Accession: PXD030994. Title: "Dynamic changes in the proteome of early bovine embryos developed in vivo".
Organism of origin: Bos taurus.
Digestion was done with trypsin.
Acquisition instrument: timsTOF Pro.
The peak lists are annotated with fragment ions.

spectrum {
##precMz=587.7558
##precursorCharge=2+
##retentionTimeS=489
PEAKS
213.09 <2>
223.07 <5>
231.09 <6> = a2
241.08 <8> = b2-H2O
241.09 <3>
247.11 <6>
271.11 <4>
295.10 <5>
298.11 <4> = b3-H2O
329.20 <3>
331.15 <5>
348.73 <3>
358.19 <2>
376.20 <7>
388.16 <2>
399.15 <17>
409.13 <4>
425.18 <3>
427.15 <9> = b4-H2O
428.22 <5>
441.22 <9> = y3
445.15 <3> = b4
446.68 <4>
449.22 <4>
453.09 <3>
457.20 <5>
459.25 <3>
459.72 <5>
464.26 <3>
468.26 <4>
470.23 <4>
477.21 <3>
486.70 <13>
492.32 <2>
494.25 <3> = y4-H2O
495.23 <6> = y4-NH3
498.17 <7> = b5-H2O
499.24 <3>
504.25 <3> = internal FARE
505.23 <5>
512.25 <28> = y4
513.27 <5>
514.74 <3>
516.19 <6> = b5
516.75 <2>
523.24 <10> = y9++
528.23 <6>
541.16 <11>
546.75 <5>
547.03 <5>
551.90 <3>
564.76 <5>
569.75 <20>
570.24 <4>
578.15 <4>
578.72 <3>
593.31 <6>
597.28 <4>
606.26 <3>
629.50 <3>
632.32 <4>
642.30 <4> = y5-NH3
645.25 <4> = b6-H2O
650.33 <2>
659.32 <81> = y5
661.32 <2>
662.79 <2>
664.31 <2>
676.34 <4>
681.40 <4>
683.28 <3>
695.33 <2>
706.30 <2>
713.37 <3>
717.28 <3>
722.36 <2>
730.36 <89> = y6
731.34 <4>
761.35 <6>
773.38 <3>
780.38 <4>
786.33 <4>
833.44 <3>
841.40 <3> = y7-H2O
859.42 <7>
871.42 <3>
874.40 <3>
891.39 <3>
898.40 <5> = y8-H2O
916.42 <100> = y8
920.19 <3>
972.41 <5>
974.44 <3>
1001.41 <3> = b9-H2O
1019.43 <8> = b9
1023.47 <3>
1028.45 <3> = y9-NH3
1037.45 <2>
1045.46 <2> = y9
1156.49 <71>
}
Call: EEGEAFAREH
Estimated probability: 99%
Also possible: none
Mods: none
Formula: C49H71N15O19
Calculated mass: 1173.5051 Da
Precursor error: -6.8 ppm
Bonds covered: 7 of 9
Observed mass: 1173.497 Da
Cleavage: one end was not made by the enzyme